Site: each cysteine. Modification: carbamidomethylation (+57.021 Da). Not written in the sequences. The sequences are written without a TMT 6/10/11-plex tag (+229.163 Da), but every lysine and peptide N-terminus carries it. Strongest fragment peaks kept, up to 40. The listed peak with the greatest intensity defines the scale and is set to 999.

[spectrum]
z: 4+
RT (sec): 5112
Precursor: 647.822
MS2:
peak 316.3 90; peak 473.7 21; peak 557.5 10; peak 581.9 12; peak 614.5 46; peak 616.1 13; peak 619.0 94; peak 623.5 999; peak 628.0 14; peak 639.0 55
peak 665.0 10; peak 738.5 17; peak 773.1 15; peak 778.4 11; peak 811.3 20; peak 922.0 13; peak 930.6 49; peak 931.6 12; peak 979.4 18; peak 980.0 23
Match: VLHAQCHST[+79.9663]PDSAEDVRK - 0.45 / VLHAQCHSTPDS[+79.9663]AEDVRK - 0.40
Protein: Alpha-2-HS-glycoprotein (Ahsg, P24090); Residues: 127-144; Species: Rattus norvegicus
Peaks accounted for (best match): {"y3^2+": 316.3, "y6^2+": 473.7, "b15-H3PO4^2+": 930.6, "b16-H3PO4^2+": 980.0}

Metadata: The sample derives from Rattus norvegicus. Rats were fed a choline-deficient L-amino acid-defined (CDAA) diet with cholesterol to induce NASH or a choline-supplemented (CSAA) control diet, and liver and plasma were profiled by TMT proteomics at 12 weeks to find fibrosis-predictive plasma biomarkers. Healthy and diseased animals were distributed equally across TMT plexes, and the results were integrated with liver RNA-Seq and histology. Conditions of this sample: strain: Han Wistar (RjHan:WI); time: 12 weeks on diet; diet: CDAA and CSAA animals mixed in one TMT plex. Peptides were generated by digestion with trypsin. Fragmentation by CID; spectra measured on Orbitrap Fusion Lumos. The fragment scans are low resolution (about ±0.5 m/z).